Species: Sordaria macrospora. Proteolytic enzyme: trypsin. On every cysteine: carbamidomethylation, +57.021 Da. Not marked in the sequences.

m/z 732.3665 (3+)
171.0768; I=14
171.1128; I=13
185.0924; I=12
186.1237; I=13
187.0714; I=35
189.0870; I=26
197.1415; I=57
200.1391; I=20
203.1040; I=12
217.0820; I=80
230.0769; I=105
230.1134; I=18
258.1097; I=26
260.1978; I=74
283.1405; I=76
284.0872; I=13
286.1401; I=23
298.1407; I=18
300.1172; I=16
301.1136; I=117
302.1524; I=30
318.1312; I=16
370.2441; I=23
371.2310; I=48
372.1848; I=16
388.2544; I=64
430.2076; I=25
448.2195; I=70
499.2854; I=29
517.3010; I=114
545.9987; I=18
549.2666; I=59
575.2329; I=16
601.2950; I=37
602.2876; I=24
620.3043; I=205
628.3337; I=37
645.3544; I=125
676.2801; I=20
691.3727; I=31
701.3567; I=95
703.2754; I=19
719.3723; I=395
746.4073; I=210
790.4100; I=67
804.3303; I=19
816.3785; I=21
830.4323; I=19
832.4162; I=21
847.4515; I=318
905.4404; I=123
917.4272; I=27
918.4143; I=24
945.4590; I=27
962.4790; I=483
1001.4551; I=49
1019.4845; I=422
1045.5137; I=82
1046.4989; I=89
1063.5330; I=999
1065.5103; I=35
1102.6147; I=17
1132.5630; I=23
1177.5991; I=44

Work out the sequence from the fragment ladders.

At charge 3+, a precursor m/z of 732.3665 gives a neutral mass of 2194.078 Da.

In the y series, reading runs from the C-terminus and begins at water plus a proton (19.018):
y2 260.1978: +241.1800 = a gap (could be K + L/I, in either order)
y3 388.2544: +128.0566 = Q
y4 517.3010: +129.0466 = E
y5 645.3544: +128.0534 = Q
y6 746.4073: +101.0529 = T
y7 847.4515: +101.0442 = T
y8 962.4790: +115.0275 = D
y9 1063.5330: +101.0540 = T
Delta (MH+ - last y): 1131.55 = a gap, left open

With a proton (1.007) as the starting point, the b ladder from the N-terminus reads:
b 448.2195: +447.2122 = a gap, left open
b 549.2666: +101.0471 = T
b 620.3043: +71.0377 = A
b 719.3723: +99.0680 = V
b 790.4100: +71.0377 = A
b 905.4404: +115.0304 = D
b 1019.4845: +114.0441 = N
b 1132.5630: +113.0785 = L/I

What the steps support is {447.2122}TAVADNLTDTTQEQ{241.1800}; they leave the rest open. I and L are not distinguished.

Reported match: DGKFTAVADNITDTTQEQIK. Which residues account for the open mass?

447.2122 Da is DGKF, whose residues add up to 447.212.
241.1800 Da is IK, whose residues add up to 241.179.
Its calculated mass is 2194.075 Da, and the precursor gives 2194.078.

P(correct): 0.99
Ion assignments: 171.1128: int. AV, 185.0924: int. TT-H2O, 186.1237: int. GK, 187.0714: int. AD, 189.0870: int. TD-CO, 203.1040: int. TT, 217.0820: int. TD, 230.0769: int. DN, 230.1134: int. TQ, 258.1097: int. QE, 260.1978: y2, 283.1405: b3-H2O, 286.1401: int. VAD, 300.1172: int. TDT-H2O, 301.1136: int. ADN, 318.1312: int. TDT, 370.2441: y3-H2O, 371.2310: y3-NH3, 388.2544: y3, 430.2076: b4-H2O, 448.2195: b4, 499.2854: y4-H2O, 517.3010: y4, 549.2666: b5, 602.2876: b6-H2O, 620.3043: b6, 628.3337: y5-NH3, 645.3544: y5, 701.3567: b7-H2O, 719.3723: b7, 746.4073: y6, 790.4100: b8, 830.4323: y7-NH3, 847.4515: y7, 905.4404: b9, 945.4590: y8-NH3, 962.4790: y8, 1019.4845: b10, 1045.5137: y9-H2O, 1046.4989: y9-NH3, 1063.5330: y9, 1132.5630: b11